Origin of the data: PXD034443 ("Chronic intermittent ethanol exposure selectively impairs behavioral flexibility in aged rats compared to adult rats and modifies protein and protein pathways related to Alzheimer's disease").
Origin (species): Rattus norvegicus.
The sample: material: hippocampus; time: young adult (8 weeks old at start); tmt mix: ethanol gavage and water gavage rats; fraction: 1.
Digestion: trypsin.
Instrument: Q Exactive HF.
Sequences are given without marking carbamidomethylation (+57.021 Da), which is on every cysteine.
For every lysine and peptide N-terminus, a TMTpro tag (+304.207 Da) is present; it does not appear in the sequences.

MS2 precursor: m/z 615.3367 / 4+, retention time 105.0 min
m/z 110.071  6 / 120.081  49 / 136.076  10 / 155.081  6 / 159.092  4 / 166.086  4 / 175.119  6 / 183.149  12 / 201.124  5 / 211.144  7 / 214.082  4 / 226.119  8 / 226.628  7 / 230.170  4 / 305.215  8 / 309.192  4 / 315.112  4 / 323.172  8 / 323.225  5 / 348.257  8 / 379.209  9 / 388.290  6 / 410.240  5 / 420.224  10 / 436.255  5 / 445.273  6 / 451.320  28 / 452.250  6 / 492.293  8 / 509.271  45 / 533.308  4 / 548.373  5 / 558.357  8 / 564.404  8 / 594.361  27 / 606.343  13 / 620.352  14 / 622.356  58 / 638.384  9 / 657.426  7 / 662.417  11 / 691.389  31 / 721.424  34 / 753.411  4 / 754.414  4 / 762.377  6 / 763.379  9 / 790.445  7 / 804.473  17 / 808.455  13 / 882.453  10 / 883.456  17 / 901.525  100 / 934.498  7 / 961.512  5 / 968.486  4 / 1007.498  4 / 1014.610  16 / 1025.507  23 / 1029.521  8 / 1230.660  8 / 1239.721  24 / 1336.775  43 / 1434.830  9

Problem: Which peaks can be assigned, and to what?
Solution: 120.081 imm(F), 155.081 internal GP, 175.119 y1, 183.149 internal LP-CO, 211.144 internal LP, 226.119 internal PQ, 305.215 intact tag, 315.112 internal CGP, 323.172 internal PPQ, 379.209 y3, 410.240 internal PLAQ, 420.224 internal PPPQ, 436.255 internal PPQL, 445.273 b2-CH4SO, 452.250 b1, 492.293 y4, 509.271 b2, 533.308 internal PPPQL, 558.357 b3-CH4SO, 594.361 a3, 620.352 y5, 622.356 b3, 657.426 b4-CH4SO, 691.389 y6, 721.424 b4, 790.445 b5-H2O, 804.473 y7, 808.455 b5, 901.525 y8, 961.512 b7-CH4SO, 968.486 b6, 1007.498 b7-H2O, 1014.610 y9, 1025.507 b7, 1239.721 y11, 1336.775 y12

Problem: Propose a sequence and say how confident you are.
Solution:
  M(+15.99)GLVSCGPPPQLPLAQIFGR [99%]

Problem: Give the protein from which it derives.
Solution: Brevican core protein (Bcan, P55068), residues 786 to 805.

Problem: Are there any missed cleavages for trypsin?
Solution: No.